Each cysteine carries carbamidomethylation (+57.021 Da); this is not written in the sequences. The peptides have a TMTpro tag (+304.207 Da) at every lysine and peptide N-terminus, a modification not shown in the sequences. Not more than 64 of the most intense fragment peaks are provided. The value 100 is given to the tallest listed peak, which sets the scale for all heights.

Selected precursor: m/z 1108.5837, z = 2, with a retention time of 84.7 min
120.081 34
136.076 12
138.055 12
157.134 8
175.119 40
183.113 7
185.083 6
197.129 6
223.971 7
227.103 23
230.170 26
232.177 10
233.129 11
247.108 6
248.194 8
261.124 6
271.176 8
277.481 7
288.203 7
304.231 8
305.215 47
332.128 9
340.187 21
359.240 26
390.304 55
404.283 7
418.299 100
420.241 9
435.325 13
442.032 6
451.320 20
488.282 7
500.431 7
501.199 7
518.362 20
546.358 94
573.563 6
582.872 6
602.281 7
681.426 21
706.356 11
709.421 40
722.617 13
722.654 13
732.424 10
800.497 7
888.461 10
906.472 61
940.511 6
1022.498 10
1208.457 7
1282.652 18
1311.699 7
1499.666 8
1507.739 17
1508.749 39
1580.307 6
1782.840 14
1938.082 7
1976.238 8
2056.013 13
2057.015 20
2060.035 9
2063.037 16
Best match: LQYPELFDSLSMEALR (prob. 99%)
PTMs: only the fixed ones
Intensity explained: 62%
Backbone bonds with an ion: 9 of 15
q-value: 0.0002
From protein: Retinaldehyde-binding protein 1 (Rlbp1, A6JC48)
Protein's organism: Rattus norvegicus
Stretches of unproven order: P4-D8, S9-L10, S11-M12
Interpreted peaks: {"175.119": "y1+", "288.203": "y2+", "359.240": "y3+", "488.282": "y4+", "706.356": "y6+", "906.472": "y8+", "1507.739": "y13+", "418.299": "b1+", "546.358": "b2+", "709.421": "b3+", "271.176": "y2-NH3+", "888.461": "y8-H2O+", "390.304": "a1+", "518.362": "a2+", "681.426": "a3+", "227.103": "internal PE", "233.129": "internal YP-CO", "261.124": "internal YP", "332.128": "internal MEA", "340.187": "internal PEL", "602.281": "internal PELFD", "120.081": "imm(F)", "136.076": "imm(Y)", "305.215": "cleaved tag"}

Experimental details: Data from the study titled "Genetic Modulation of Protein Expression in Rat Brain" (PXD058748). The sample was obtained from Rattus norvegicus. Enzyme: trypsin. Acquisition: HCD on Orbitrap Fusion.